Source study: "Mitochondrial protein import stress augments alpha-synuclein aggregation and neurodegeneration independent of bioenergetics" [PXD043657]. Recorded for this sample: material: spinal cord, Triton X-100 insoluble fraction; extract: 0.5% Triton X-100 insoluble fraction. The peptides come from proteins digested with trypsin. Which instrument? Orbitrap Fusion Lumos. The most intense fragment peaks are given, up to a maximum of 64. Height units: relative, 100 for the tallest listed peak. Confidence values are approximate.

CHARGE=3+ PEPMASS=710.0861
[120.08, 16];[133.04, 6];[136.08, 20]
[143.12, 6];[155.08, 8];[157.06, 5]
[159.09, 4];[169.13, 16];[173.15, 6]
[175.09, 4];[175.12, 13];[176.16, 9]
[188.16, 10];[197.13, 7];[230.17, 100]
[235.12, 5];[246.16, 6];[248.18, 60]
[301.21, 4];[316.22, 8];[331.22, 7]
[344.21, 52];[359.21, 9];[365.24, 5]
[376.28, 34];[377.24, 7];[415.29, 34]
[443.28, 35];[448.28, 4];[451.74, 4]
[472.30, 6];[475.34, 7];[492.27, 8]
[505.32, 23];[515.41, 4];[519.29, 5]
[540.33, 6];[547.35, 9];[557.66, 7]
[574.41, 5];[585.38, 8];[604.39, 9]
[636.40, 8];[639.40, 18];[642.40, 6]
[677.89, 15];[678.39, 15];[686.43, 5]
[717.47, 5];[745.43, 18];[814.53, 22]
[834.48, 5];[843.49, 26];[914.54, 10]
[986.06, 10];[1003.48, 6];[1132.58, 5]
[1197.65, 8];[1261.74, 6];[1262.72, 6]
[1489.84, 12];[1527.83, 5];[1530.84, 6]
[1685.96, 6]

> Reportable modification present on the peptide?
Yes, it bears a TMT 6/10/11-plex tag on the N-terminus, carbamidomethylation on C8 and a TMT 6/10/11-plex tag on K14.

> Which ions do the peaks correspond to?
[(376.28, "y1"), (505.32, "y2"), (604.39, "y3"), (717.47, "y4"), (814.53, "y5"), (1489.84, "y10"), (745.43, "y10 2+"), (1685.96, "y12"), (843.49, "y12 2+"), (344.21, "b1"), (443.28, "b2"), (540.33, "b3"), (639.40, "b4"), (834.48, "y12-H2O 2+"), (316.22, "a1"), (415.29, "a2"), (169.13, "VP-CO internal"), (197.13, "VP internal"), (133.04, "Imm-C(cam)"), (136.08, "Imm-Y"), (230.17, "tag ion")]

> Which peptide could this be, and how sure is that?
(+229.16)-NVPVPVYC(+57.02)RPLVEK(+229.16) (near certain)

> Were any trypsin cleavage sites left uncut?
No missed sites.

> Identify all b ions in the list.
b1, b2, b3 and b4.

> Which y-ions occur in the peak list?
y1, y2, y3, y4, y5, y10 and y12.

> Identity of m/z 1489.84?
For m/z 1489.84, the assignment is y10: the last 10 residues (PVYCRPLVEK), charge 1+.